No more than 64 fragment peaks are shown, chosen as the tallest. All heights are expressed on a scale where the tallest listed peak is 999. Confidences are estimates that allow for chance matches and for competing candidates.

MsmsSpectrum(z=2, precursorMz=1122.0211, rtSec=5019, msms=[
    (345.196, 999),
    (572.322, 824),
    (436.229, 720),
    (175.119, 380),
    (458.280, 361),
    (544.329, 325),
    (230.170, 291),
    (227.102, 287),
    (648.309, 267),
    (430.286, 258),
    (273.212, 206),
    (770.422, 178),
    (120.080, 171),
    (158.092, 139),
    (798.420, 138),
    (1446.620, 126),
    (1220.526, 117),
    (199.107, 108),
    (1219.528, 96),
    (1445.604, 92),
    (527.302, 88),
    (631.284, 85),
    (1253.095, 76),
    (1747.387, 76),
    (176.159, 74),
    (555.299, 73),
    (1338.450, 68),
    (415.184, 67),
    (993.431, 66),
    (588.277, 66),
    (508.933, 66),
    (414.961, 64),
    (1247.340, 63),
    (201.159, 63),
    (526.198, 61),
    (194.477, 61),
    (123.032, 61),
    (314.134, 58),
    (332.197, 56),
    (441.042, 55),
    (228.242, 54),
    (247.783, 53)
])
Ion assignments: [(345.196, "b1"), (572.322, "b3"), (436.229, "y4"), (175.119, "y1"), (458.280, "b2"), (544.329, "a3"), (230.170, "cleaved tag"), (227.102, "int PE"), (648.309, "y6"), (430.286, "a2"), (770.422, "a5"), (120.080, "imm F"), (158.092, "y1-NH3"), (798.420, "b5"), (1220.526, "y11+i"), (199.107, "int PE-CO"), (1219.528, "y11"), (1445.604, "y13"), (631.284, "y6-NH3"), (555.299, "b3-NH3"), (993.431, "y9"), (314.134, "int PES")]
Candidate: [+229.1629]-DLNPEPEPESEEPDGGFR
Certainty: 0.99
Precursor error: +2.1 ppm
Matched intensity: 80%
Cleavages seen: 9 of 17
From protein: Protein phosphatase 1 regulatory subunit 12C (PPP1R12C, Q9BZL4)
Location: 667-684
Species: Homo sapiens

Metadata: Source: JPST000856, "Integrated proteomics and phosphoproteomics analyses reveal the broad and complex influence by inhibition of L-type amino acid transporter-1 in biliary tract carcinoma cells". Origin (species): Homo sapiens. Recorded for this sample: strain: KKU-100; material: biliary tract cancer cells; extract: whole proteome. The digesting enzyme was trypsin. Spectra from Q Exactive.